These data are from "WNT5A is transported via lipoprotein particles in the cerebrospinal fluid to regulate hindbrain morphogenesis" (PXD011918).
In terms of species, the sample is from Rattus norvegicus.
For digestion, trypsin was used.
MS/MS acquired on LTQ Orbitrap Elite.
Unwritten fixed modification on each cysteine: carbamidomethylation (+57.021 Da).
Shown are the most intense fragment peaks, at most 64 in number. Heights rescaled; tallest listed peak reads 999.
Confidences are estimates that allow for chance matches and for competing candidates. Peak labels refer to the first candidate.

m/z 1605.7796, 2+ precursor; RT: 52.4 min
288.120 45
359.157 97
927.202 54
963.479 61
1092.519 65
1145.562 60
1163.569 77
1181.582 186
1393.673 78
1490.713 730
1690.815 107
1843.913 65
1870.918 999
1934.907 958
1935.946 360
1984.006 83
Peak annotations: {"1181.582": "y9", "1393.673": "y11 +PD", "1490.713": "y12 +P", "1690.815": "y14 +SL", "1934.907": "y16 +PM(ox)", "288.120": "b3 +GTE", "359.157": "b4 +A", "963.479": "b10", "1092.519": "b11 +E", "1163.569": "b12 +A", "1870.918": "y16-CH4SO", "1984.006": "y17-CH4SO", "1145.562": "b12-H2O"}
Ranked matches: {"GTEAVGSTFLEAIPM(ox)SLPPDVEFNRPFLC": "likely", "GTEAVGSTFLEAIP(ox)MSLPPDVEFNRPFLC": "unlikely"}
Source protein: Alpha-1-antiproteinase (SERPINA1, P34955)
Taxon: Bos taurus